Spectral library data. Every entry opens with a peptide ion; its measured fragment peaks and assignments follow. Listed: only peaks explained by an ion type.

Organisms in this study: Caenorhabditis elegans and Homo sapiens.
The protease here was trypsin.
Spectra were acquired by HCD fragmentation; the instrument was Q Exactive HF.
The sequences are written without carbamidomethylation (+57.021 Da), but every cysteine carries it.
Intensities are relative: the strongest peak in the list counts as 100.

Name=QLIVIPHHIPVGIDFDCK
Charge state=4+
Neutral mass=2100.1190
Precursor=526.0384
# m/e|I|label
307.144|100|y2
684.266|73|y5
460.778|46|b8-H2O++
517.318|41|b9-H2O++
197.129|40|internal PV
422.171|39|y3
569.240|32|y4
485.264|30|internal IPHH
169.134|30|internal PV-CO
214.155|30|a2
242.150|25|b2
147.113|24|y1
372.177|24|internal PHH
783.492|21|b7-H2O
224.140|20|b2-H2O
185.165|20|internal IV-CO
254.149|20|internal PVG
263.103|20|internal DF
355.234|19|b3
338.208|19|b3-NH3
437.278|18|b4-NH3
854.372|17|y7
211.144|13|internal IP
921.533|13|b8-NH3
213.160|13|internal IV
290.118|12|y2-NH3
289.132|11|y2-H2O
251.151|10|internal HI
454.298|10|b4
183.149|9|internal IP-CO
337.222|8|b3-H2O
286.140|8|internal GID
Match probability: 99%

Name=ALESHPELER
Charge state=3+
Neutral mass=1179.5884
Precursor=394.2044
# m/e|I|label
86.097|100|immonium L/I
643.342|73|y5
157.134|61|a2
110.072|55|immonium H
175.119|29|y1
225.099|22|internal SH
336.130|15|internal ESH-H2O
390.704|13|y6++
185.129|12|b2
489.737|11|y8-H2O++
417.246|9|y3
322.174|9|y5++
102.056|9|immonium E
84.045|9|immonium E-H2O
215.139|8|internal LE-CO
354.141|8|internal ESH
197.104|7|internal SH-CO
217.082|6|internal ES
546.289|5|y4
227.103|5|internal PE
243.134|5|internal LE
158.093|5|y1-NH3
381.699|5|y6-H2O++
626.318|4|y5-NH3
498.742|4|y8++
Match probability: 99%

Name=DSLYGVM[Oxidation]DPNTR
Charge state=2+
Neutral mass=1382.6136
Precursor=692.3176
# m/e|I|label
487.262|100|y4
136.076|60|immonium Y
298.142|53|b3-H2O
841.417|39|y8-CH4SO
905.410|37|y8
749.326|26|y6
203.067|20|b2
175.120|17|y1
534.746|16|y9++
602.297|15|y5
316.153|12|b3
685.334|11|y6-CH4SO
1068.497|10|y9
848.403|10|y7
175.072|8|a2
276.169|8|y2
Match probability: 99%

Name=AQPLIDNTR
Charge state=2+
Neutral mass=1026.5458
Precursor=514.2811
# m/e|I|label
86.097|100|immonium L/I
828.460|97|y7
175.119|63|y1
200.103|62|b2
183.077|61|b2-NH3
618.322|54|y5
731.401|31|y6
414.734|31|y7++
390.208|26|y3
505.236|22|y4
84.045|19|immonium Q-NH3
101.071|12|immonium Q
87.056|12|immonium N
112.087|12|immonium R-NH3
158.092|12|y1-NH3
74.061|12|immonium T
Match probability: 99%

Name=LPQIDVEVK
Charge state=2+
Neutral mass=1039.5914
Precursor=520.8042
# m/e|I|label
86.097|100|immonium L/I
464.262|63|y8++
147.113|62|y1
129.102|47|y1-H2O
226.119|44|internal PQ
246.181|41|y2
72.081|38|immonium V
702.404|28|y6
130.087|28|y1-NH3
84.081|24|immonium K-NH3
183.149|22|a2
101.071|20|immonium Q
455.748|19|y8-NH3++
830.463|18|y7
84.045|14|immonium E-H2O
589.321|14|y5
474.292|13|y4
198.124|13|internal PQ-CO
339.203|13|b3
454.231|12|internal PQID
211.144|11|b2
813.437|11|y7-NH3
682.341|11|internal PQIDVE
102.055|10|immonium E
406.730|9|y7-H2O++
375.224|8|y3
229.118|8|internal ID
457.227|8|internal IDVE
344.145|7|internal DVE
927.515|7|y8
201.123|6|internal ID-CO
228.171|5|y2-H2O
553.300|5|internal PQIDV
Match probability: 99%